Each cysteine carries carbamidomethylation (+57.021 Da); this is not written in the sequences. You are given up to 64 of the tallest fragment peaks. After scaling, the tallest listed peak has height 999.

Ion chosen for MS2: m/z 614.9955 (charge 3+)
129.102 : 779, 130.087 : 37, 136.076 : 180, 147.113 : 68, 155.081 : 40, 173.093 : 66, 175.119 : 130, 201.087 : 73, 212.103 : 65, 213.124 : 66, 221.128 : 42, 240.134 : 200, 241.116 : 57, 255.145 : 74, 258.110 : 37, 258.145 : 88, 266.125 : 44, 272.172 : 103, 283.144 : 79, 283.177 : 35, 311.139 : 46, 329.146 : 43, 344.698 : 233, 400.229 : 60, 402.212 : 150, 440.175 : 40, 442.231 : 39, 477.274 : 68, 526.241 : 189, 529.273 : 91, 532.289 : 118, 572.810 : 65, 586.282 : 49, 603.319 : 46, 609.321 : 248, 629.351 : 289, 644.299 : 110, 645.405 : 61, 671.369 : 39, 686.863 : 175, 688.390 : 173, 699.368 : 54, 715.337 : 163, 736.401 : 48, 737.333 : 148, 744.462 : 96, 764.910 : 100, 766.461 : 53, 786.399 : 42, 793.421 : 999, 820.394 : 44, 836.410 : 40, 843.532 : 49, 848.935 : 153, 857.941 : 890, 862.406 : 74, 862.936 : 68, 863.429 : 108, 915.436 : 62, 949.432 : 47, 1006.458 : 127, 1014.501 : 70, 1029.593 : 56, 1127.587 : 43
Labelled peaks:
136.076: imm Y
175.119: y1
240.134: b2-H2O
241.116: b2-NH3
255.145: y2-NH3
258.145: b2
272.172: y2
329.146: int(GGVD)
344.698: y5^2+
402.212: y6^2+
532.289: y4
572.810: y9^2+
586.282: b6
609.321: precursor-NH3^3+
629.351: y10^2+
671.369: y5-NH3
686.863: y11^2+
688.390: y5
699.368: b7
736.401: y12^2+
764.910: y13^2+
793.421: y14^2+
848.935: y15-H2O^2+
857.941: y15^2+
915.436: y7-NH3
1014.501: y8-NH3
1127.587: y9-NH3
Peptide: KEGGVDIIVEDRPYPR, confident, 99%
Modified residues: none; Formula: C81H131N23O26; Explained intensity: 59%; Bond coverage: 12 of 15; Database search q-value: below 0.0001; Protein: Uncharacterized protein (Esi_0139_0070, D7FK21); Location: 557-572; Organism: Ectocarpus siliculosus; Residues the ladder does not order: I8-E10, P13-Y14

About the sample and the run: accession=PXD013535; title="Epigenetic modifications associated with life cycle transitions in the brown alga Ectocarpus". Sample organism: Ectocarpus siliculosus. Experimental condition: strain: Ec32; material: histones from isolated nuclei; extract: acid-extracted histones, SDS-PAGE gel band, protease digest. For digestion, trypsin was used. MS instrument: Q Exactive HF-X | fragmentation: HCD.